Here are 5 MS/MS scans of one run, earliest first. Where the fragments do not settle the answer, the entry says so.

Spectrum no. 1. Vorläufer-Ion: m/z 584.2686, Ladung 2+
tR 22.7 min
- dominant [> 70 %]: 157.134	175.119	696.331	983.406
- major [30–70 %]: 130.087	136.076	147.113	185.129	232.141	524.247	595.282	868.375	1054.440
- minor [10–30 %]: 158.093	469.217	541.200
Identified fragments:
| m/z | ion |
|---|---|
| 157.13 | a(2) |
| 175.12 | y(1) |
| 983.41 | y(9) |
| 868.38 | y(8) |
| 185.13 | b(2) |
| 232.14 | y(2) |
| 1054.44 | y(10) |
| 158.09 | y(1)-17 |
Call: LADGPH[Carbamidomethyl]GC[Carbamidomethyl]AGR
Assignment confidence: 70%
Lower-ranked matches: something unlisted (prob. 30%)
Measured neutral mass: 1166.523 Da

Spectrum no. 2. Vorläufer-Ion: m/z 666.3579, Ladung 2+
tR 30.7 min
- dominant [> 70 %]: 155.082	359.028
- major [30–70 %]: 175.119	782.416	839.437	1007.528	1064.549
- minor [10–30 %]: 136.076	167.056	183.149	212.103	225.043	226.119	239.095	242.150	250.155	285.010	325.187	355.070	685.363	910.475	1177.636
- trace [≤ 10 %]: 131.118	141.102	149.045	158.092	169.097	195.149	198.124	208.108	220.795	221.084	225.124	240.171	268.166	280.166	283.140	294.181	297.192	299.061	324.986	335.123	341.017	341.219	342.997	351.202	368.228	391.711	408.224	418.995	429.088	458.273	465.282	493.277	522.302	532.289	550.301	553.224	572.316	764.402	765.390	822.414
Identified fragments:
| m/z | ion |
|---|---|
| 155.08 | b(2) |
| 839.44 | y(9) |
| 782.42 | y(8) |
| 1007.53 | y(11) |
| 1064.55 | y(12) |
| 175.12 | y(1) |
| 685.36 | y(7) |
| 250.16 | b(3)-18 |
| 910.48 | y(10) |
| 226.12 | int. GPA |
| 325.19 | b(4) |
| 1177.64 | y(13) |
| 268.17 | b(3) |
| 141.10 | int. PA-28 |
| 283.14 | int. GPAG |
| 169.10 | int. PA |
| 240.17 | a(3) |
| 522.30 | a(7) |
| 158.09 | y(1)-17 |
| 297.19 | a(4) |
| 493.28 | b(6) |
| 765.39 | y(8)-17 |
| 465.28 | a(6) |
| 572.32 | y(6) |
| 458.27 | y(4) |
| 822.41 | y(9)-17 |
| 532.29 | b(7)-18 |
| 550.30 | b(7) |
| 391.71 | y(8)^2 |
Call: GPLGPAGPP[Oxidation]GGP[Oxidation]GLR
Assignment confidence: 75%
Lower-ranked matches: something unlisted (prob. 25%)
Measured neutral mass: 1330.701 Da

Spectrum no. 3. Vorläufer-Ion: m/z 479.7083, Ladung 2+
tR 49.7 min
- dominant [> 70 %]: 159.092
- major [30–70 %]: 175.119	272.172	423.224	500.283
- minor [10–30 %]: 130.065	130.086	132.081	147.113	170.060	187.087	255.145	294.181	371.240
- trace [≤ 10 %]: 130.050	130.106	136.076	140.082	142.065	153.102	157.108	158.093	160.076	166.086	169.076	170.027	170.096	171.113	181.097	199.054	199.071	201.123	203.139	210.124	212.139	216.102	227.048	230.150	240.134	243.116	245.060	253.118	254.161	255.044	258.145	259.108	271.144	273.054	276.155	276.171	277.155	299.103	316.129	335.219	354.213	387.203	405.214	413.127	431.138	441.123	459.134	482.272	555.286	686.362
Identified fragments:
| m/z | ion |
|---|---|
| 159.09 | imm W |
| 272.17 | y(2) |
| 500.28 | y(4) |
| 175.12 | y(1) |
| 371.24 | y(3) |
| 255.15 | y(2)-17 |
| 482.27 | y(4)-18 |
| 686.36 | y(5) |
| 459.13 | b(3) |
| 316.13 | int. EW |
| 158.09 | y(1)-17 |
| 273.05 | b(2) |
| 431.14 | a(3) |
| 254.16 | y(2)-18 |
| 441.12 | b(3)-18 |
| 245.06 | a(2) |
| 255.04 | b(2)-18 |
| 354.21 | y(3)-17 |
| 157.11 | y(1)-18 |
Call: C[Pyro-carbamidomethyl]EWEVPR
Assignment confidence: 75%
Lower-ranked matches: something unlisted (prob. 25%)
Measured neutral mass: 957.402 Da

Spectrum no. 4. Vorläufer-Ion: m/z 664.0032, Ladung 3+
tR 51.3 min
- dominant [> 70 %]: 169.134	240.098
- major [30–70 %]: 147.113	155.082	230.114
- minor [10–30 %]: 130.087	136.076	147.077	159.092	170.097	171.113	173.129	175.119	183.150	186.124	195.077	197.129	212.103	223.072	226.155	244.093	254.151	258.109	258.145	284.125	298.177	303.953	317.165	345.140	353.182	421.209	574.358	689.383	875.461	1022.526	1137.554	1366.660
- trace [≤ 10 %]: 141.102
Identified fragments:
| m/z | ion |
|---|---|
| 240.10 | b(2)-18 |
| 169.13 | int. PV-28 |
| 155.08 | int. GP |
| 230.11 | a(2) |
| 147.11 | y(1) |
| 258.11 | b(2) |
| 197.13 | int. PV |
| 159.09 | imm W |
| 574.36 | y(4) |
| 130.09 | y(1)-17 |
| 1022.53 | y(7) |
| 353.18 | b(3)-18 |
| 689.38 | y(5) |
| 1137.55 | y(8) |
| 875.46 | y(6) |
| 258.15 | y(2)-18 |
| 254.15 | int. GPV |
| 1366.66 | y(10) |
| 345.14 | int. TQD |
| 244.09 | int. QD |
| 298.18 | int. PVT |
| 171.11 | int. LG |
Call: EQLGPVTQDFWDK[Carbamidomethyl]LEK
Assignment confidence: 65%
Lower-ranked matches: EQLGPVTQDFWDKLE[Carbamidomethyl]K (prob. 5%); something unlisted (prob. 30%)
Positional isomers that this scan does not fully resolve.
Measured neutral mass: 1988.988 Da

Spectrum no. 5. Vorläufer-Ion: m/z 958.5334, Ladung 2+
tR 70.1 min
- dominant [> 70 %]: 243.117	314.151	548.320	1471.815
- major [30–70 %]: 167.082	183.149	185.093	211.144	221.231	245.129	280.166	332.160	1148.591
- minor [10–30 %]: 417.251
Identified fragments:
| m/z | ion |
|---|---|
| 548.32 | y(4) |
| 1471.82 | y(13) |
| 314.15 | b(3)-18 |
| 332.16 | b(3) |
| 211.14 | int. LP |
| 1148.59 | y(10) |
| 183.15 | int. LP-28 |
| 245.13 | b(2) |
| 185.09 | int. PS |
| 167.08 | int. PS-18 |
Call: FPSLPLLSPSLTDLPYR
Assignment confidence: 90%
PTMs: none
Molecular formula: C91H142N20O25
Calculated monoisotopic mass: 1915.0455 Da
Taxon: Equus caballus
Measured neutral mass: 1915.052 Da

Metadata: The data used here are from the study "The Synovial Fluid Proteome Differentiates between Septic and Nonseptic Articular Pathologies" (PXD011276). The sample was prepared from Equus caballus. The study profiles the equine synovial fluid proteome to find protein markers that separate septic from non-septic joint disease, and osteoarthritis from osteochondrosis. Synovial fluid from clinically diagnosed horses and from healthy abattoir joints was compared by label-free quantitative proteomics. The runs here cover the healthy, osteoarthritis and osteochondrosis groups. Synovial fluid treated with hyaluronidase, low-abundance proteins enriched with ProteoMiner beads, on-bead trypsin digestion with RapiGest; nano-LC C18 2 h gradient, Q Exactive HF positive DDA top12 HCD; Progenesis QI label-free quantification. Conditions of this sample: material: synovial fluid; health: healthy; collection: post mortem, abattoir; extract: ProteoMiner low-abundance protein enrichment, on-bead tryptic digest. Proteins were subjected to digestion with trypsin.